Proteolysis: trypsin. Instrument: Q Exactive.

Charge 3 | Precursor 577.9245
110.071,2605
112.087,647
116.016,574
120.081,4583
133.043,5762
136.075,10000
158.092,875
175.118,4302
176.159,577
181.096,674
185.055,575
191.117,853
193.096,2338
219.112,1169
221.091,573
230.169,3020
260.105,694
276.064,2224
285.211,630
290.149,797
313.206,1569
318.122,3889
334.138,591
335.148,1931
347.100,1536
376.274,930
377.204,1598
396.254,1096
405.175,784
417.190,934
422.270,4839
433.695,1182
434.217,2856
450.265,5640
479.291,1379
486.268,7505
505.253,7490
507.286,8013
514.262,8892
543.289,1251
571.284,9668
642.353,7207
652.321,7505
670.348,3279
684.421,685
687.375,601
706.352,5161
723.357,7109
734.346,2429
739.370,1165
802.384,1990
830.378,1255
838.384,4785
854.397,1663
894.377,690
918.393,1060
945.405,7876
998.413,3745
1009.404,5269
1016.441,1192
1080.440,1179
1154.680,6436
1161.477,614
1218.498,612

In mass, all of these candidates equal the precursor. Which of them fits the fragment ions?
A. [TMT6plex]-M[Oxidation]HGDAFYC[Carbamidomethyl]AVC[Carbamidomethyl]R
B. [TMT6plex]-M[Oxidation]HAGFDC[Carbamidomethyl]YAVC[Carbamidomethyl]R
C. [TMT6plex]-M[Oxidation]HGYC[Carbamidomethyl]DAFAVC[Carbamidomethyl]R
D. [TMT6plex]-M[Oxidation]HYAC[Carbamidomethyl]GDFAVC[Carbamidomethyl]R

Option: C; peptide: [TMT6plex]-M[Oxidation]HGYC[Carbamidomethyl]DAFAVC[Carbamidomethyl]R.

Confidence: 99%
What each peak is: 110.071 is immonium H, 112.087 is immonium R-NH3, 120.081 is immonium F, 133.043 is immonium C(cam), 136.075 is immonium Y, 158.092 is y1-NH3, 175.118 is y1, 191.117 is AF-CO internal, 193.096 is GY-CO internal, 219.112 is AF internal, 221.091 is GY internal, 230.169 is whole tag, 260.105 is VC[Carbamidomethyl] internal, 276.064 is C[Carbamidomethyl]D internal, 290.149 is AFA internal, 318.122 is y2-NH3, 334.138 is DAF internal, 335.148 is y2, 347.100 is C[Carbamidomethyl]DA internal, 377.204 is b1, 405.175 is DAFA internal, 417.190 is y3-NH3, 434.217 is y3, 450.265 is b2-CH4SO, 486.268 is a2, 505.253 is y4, 507.286 is b3-CH4SO, 514.262 is b2, 543.289 is a3, 571.284 is b3, 652.321 is y5, 670.348 is b4-CH4SO, 706.352 is a4, 723.357 is y6, 734.346 is b4, 830.378 is b5-CH4SO, 838.384 is y7, 894.377 is b5, 945.405 is b6-CH4SO, 998.413 is y8, 1009.404 is b6, 1016.441 is b7-CH4SO, 1080.440 is b7, 1161.477 is y9, 1218.498 is y10